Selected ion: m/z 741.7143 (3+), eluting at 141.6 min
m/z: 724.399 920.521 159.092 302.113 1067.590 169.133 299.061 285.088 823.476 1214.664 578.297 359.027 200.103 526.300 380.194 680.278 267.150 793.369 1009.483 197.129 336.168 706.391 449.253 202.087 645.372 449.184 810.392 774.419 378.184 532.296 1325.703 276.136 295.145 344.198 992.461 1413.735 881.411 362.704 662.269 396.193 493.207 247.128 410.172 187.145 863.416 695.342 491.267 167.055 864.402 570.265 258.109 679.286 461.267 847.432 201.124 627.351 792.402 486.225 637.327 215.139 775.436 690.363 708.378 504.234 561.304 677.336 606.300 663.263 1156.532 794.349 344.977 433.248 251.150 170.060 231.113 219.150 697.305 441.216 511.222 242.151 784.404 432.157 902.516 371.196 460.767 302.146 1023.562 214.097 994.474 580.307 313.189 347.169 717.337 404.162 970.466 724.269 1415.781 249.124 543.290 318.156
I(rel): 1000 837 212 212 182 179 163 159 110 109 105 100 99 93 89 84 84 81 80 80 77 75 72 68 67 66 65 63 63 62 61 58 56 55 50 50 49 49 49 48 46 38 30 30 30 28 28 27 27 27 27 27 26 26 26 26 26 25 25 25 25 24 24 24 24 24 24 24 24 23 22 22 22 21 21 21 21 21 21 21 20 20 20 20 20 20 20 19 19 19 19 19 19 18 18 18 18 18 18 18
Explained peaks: {"y4": 526.300, "y5": 627.351, "y6": 724.399, "y6++": 362.704, "y7": 823.476, "y8": 920.521, "y8++": 460.767, "y9": 1067.590, "y10": 1214.664, "y12": 1413.735, "b2": 302.113, "b3": 449.184, "b5": 697.305, "b6": 810.392, "b7": 881.411, "b8": 1009.483, "b9": 1156.532, "y6-H2O": 706.391, "y8-H2O": 902.516, "y11-NH3": 1325.703, "b5-H2O": 679.286, "b7-H2O": 863.416, "b8-NH3": 992.461, "internal-PV-CO": 169.133, "internal-TL-CO": 187.145, "internal-PV": 197.129, "internal-AQ": 200.103, "internal-TL": 215.139, "internal-FT-H2O": 231.113, "internal-FT": 249.124, "internal-HL": 251.150, "internal-FF-CO": 267.150, "internal-QF": 276.136, "internal-FF": 295.145, "internal-LAQ": 313.189, "internal-PTH-H2O": 318.156, "internal-PTH": 336.168, "internal-FPV": 344.198, "internal-AQF": 347.169, "internal-FFT-H2O": 378.184, "internal-HLE": 380.194, "internal-FFT": 396.193, "internal-DFF": 410.172, "internal-FTLA": 433.248, "internal-PTHL": 449.253, "internal-FFPV": 491.267, "internal-DFFT": 511.222, "internal-PTHLE": 578.297, "internal-PVPTHL": 645.372, "imm(W)": 159.092}
Leading candidate: WDFFTLAQFFPVPTHLEK
Chance of being right: 0.99
Modifications: none
Chemical formula: C111H151N23O26
Calculated monoisotopic mass: 2222.1201 Da
Explained intensity: 73%
Backbone bonds with an ion: 12 of 17
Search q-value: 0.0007
From protein: ABC transporter substrate-binding protein (B9G79_08215, A0A1Z3N7X4)
Organism: Bdellovibrio bacteriovorus

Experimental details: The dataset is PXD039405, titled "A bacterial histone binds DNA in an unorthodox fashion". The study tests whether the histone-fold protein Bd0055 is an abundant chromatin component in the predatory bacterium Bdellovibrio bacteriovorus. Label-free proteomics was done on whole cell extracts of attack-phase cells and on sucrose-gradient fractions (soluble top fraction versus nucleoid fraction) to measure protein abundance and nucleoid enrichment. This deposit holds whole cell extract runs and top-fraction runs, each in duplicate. Recorded for this sample: organism: Bdellovibrio bacteriovorus; material: cells; extract: whole cell extract; method: Q Exactive, HCD, 120 min gradient. enzyme=trypsin. Acquired with HCD fragmentation.